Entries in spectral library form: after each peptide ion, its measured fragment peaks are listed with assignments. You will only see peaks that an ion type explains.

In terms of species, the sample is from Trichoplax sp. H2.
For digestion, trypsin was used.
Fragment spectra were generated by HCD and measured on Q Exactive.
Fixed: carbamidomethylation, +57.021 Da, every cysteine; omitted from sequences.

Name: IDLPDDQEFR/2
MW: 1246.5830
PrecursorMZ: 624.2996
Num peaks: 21
86.097 100 immonium L/I
101.071 4 immonium Q
102.055 7 immonium E
120.081 21 immonium F
175.119 12 y1+
185.092 6 PD-CO internal
201.123 14 a2+
213.087 1 PD internal
229.118 30 b2+
249.123 3 EF-CO internal
277.119 1 EF internal
322.186 6 y2+
328.114 4 PDD internal
342.202 2 b3+
453.700 27 y7++
510.243 7 y8++
579.285 4 y4+
694.315 8 y5+
809.340 8 y6+
906.394 41 y7+
1019.469 2 y8+
ID confidence: 99%

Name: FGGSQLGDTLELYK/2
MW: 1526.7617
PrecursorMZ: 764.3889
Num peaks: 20
120.081 100 immonium F
129.102 44 y1-H2O+
130.086 14 y1-NH3+
136.076 40 immonium Y
145.060 8 GS internal
147.112 43 y1+
177.103 8 a2+
198.086 8 SQ-H2O internal
205.097 30 b2+
215.139 8 TL internal
216.097 16 SQ internal
262.118 27 b3+
310.177 15 y2+
331.141 10 b4-H2O+
423.261 9 y3+
552.302 14 y4+
629.310 12 b7-H2O+
766.423 9 y6+
938.486 90 y8+
1051.560 32 y9+
ID confidence: 99%